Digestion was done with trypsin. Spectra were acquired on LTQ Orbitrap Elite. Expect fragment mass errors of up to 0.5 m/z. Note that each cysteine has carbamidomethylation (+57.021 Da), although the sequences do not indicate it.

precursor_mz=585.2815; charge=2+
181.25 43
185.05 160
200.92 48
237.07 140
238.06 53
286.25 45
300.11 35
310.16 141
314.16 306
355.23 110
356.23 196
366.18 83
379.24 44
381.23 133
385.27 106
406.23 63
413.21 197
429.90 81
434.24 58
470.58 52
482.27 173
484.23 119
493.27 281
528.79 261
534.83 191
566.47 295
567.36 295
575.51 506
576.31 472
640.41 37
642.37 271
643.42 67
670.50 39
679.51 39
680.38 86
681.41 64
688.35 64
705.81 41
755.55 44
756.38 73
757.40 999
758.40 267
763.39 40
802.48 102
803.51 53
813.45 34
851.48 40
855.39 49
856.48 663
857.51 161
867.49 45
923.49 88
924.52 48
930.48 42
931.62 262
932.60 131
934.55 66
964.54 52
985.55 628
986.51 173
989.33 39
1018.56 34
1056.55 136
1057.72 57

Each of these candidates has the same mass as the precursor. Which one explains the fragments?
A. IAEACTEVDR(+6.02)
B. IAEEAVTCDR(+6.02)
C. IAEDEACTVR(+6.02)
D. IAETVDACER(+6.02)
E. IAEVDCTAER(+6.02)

Chosen: E (IAEVDCTAER(+6.02)).

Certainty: high, 99%
What each peak is: y(1) 181.25, y(2) 310.16, y(3) 381.23, y(4) 482.27, y(5) 642.37, y(6) 757.40, y(6)(2+) 379.24, y(7) 856.48, y(8) 985.55, y(8)(2+) 493.27, y(9) 1056.55, y(9)(2+) 528.79, b(2) 185.05, b(3) 314.16, b(4) 413.21, b(6) 688.35, b(9) 989.33, a(3) 286.25, a(4) 385.27, y(5) isotope 643.42, y(6) isotope 758.40, y(7) isotope 857.51, y(8) isotope 986.51, y(9) isotope 1057.72